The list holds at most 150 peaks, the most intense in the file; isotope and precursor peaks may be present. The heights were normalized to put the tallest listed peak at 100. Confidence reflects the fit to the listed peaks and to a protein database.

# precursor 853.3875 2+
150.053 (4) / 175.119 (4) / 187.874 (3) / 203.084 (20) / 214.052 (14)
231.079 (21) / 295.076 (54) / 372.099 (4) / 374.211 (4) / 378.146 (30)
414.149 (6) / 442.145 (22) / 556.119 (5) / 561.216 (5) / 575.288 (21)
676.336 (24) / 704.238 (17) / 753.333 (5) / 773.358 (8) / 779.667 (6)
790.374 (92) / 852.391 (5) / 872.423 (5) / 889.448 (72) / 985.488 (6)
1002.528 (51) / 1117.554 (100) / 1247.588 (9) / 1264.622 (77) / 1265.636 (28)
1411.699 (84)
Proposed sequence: M(+15.99)M(+15.99)FFDLVNTSNQAR - confident
Mods: oxidation on M1 and oxidation on M2
Chemical formula: C72H112N20O24S2
Theoretical neutral mass: 1704.7600 Da
Cleavages seen: 10 of 13
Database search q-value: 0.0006
Measured neutral mass: 1704.760 Da
Fragment annotation: 1117.554 y10, 790.374 y7, 1411.699 y12, 1264.622 y11, 889.448 y8, 295.076 b2, 1002.528 y9, 378.146 b3-CH4SO, 1265.636 y11 M+1, 676.336 y6, 442.145 b3, 575.288 y5, 231.079 b2-CH4SO, 704.238 b5, 1247.588 y11-NH3, 773.358 y7-NH3, 985.488 y9-NH3, 414.149 a3, 872.423 y8-NH3, 852.391 b7-CH4SO, 175.119 y1, 374.211 y3

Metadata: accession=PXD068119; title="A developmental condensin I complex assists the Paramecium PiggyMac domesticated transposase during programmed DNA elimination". This one is from Paramecium tetraurelia. The protease here was trypsin. These spectra were measured on timsTOF Pro 2.